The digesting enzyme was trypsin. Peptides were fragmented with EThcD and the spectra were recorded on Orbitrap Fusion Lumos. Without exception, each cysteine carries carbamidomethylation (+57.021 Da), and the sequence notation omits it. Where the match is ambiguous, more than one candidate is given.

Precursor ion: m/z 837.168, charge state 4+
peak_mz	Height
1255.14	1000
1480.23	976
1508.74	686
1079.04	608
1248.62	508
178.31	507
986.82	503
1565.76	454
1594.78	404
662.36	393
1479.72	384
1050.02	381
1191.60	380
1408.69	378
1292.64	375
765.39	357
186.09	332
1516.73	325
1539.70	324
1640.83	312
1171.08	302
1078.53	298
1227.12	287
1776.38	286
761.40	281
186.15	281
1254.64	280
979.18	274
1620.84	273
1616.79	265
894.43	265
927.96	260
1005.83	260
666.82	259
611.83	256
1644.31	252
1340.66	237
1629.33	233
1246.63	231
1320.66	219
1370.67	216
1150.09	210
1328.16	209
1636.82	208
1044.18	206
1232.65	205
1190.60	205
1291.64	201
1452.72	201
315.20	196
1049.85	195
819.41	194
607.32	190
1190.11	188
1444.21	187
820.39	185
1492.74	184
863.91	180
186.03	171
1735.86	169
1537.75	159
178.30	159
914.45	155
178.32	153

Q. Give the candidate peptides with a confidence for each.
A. VTNGAFTGEISPGMIKDCGATWVVLGHSERR
ID confidence: 0.99

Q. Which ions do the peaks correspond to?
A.
ion	m/z
y24^2+	1328.16
z2	315.20
z10^2+	611.83
z11^2+	662.36
z15^2+	863.91
z16^2+	927.96
z18^2+	1050.02
z19^2+	1078.53
z22^2+	1227.12
z23^2+	1291.64
z25^2+	1370.67
z26^2+	1444.21
z27^2+	1479.72
z27^3+	986.82
c6	607.32
c8	765.39
c9	894.43
c12	1191.60
c13	1248.62
c15	1492.74
c16	1620.84
c17	1735.86
c27^2+	1408.69
c29^2+	1516.73
c30^2+	1594.78
c12-H	1190.60
z19^2+ isotope	1079.04
z27^2+ isotope	1480.23

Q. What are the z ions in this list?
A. z2, z10, z11, z15, z16, z18, z19, z22, z23, z25, z26 and z27.